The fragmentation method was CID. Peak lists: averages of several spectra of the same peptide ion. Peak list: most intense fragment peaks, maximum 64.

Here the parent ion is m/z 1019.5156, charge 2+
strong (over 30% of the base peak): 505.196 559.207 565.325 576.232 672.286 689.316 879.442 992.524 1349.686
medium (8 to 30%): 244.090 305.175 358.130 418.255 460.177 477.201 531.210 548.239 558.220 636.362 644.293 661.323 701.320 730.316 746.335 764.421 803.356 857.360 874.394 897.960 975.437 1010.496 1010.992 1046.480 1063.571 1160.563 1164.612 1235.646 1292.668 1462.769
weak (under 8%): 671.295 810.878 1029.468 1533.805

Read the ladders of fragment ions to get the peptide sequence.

Precursor m/z 1019.5156 at 2+ works out to 2037.017 Da neutral mass.

The y ions, taken from the C-terminus, build up from water plus a proton (19.018):
y 305.175: +286.157 = a gap, not read here
y 418.255: +113.080 = L/I
y 565.325: +147.070 = F
y 636.362: +71.037 = A
y 764.421: +128.059 = Q
y 879.442: +115.021 = D
y 992.524: +113.082 = L/I
y 1063.571: +71.047 = A
y 1164.612: +101.041 = T
y 1235.646: +71.034 = A
y 1292.668: +57.022 = G
y 1349.686: +57.018 = G
y 1462.769: +113.083 = L/I
y 1533.805: +71.036 = A
From the last y ion up to MH+: 504.22 = a gap, not read here

The b series goes from the N-terminus, and its starting value is a proton (1.007):
b 244.090: +243.083 = a mass that would fit D + Q, or E + N, or G + W
b 358.130: +114.040 = N
b 505.196: +147.066 = F
b 576.232: +71.036 = A
b 689.316: +113.084 = L/I
b 746.335: +57.019 = G
b 803.356: +57.021 = G
b 874.394: +71.038 = A
b 975.437: +101.043 = T
b 1046.480: +71.043 = A

What the steps support is (243.083 Da)NFALGGATALDQAFL(286.157 Da); they leave the rest open. Each L may be isoleucine.

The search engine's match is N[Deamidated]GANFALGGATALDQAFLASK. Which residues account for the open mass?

N[Deamidated]GA weighs 243.086, for the gap of 243.083.
ASK weighs 286.164, for the gap of 286.157.
Whole peptide: calculated 2037.017 Da, measured 2037.017.

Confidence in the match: 0.98
Fragment ions: b(3) = 244.090 | y(3) = 305.175 | b(4) = 358.130 | y(4) = 418.255 | a(5) = 477.201 | b(5) = 505.196 | a(6) = 548.239 | b(6)-H2O = 558.220 | b(6)-NH3 = 559.207 | y(5) = 565.325 | b(6) = 576.232 | y(6) = 636.362 | a(7) = 661.323 | b(7)-NH3 = 672.286 | b(7) = 689.316 | b(8) = 746.335 | y(7) = 764.421 | b(9) = 803.356 | b(10)-NH3 = 857.360 | b(10) = 874.394 | y(8) = 879.442 | y(18)²⁺ = 897.960 | b(11) = 975.437 | y(9) = 992.524 | precursor-H2O²⁺ = 1010.496 | precursor-NH3²⁺ = 1010.992 | b(12) = 1046.480 | y(10) = 1063.571 | y(11) = 1164.612 | y(12) = 1235.646 | y(13) = 1292.668 | y(14) = 1349.686 | y(15) = 1462.769 | y(16) = 1533.805